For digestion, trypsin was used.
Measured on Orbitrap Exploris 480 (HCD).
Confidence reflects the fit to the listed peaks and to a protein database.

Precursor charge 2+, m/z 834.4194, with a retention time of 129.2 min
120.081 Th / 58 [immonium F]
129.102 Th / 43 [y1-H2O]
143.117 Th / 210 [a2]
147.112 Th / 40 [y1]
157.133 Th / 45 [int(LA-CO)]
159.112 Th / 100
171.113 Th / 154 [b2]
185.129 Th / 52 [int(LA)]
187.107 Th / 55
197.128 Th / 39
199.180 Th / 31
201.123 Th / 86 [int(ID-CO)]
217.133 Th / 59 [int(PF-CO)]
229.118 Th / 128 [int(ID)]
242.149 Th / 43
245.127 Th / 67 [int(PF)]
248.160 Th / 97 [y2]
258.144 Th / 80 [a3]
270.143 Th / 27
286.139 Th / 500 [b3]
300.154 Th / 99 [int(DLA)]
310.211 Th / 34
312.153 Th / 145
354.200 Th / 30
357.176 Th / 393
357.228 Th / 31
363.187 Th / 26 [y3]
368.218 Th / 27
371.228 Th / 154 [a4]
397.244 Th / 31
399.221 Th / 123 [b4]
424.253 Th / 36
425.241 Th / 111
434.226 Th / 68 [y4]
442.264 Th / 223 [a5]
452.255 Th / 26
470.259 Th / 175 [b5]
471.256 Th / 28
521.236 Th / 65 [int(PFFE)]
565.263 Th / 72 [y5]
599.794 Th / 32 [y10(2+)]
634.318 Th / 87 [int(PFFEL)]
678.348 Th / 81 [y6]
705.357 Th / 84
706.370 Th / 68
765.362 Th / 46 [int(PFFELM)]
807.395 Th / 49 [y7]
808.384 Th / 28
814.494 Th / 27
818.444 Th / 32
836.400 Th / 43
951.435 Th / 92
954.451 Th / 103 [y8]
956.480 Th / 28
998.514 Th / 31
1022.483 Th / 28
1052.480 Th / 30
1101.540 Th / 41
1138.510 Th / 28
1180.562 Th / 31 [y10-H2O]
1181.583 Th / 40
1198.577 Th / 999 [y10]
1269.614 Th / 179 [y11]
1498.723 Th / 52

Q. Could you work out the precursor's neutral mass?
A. The value is 1666.824 Da, the product of (m/z − 1.00728) and 2.

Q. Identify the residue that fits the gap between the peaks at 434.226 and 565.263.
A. The peaks are 131.037 apart, matching methionine (M) with residue mass 131.040.

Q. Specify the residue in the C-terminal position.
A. The residue is lysine (K).

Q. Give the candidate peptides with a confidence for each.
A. GIDLAPFFELMADTK
Match confidence: near certain

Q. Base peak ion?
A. The peak at m/z 1198.577 belongs to y10, i.e. the last 10 residues (PFFELMADTK), charge 1+.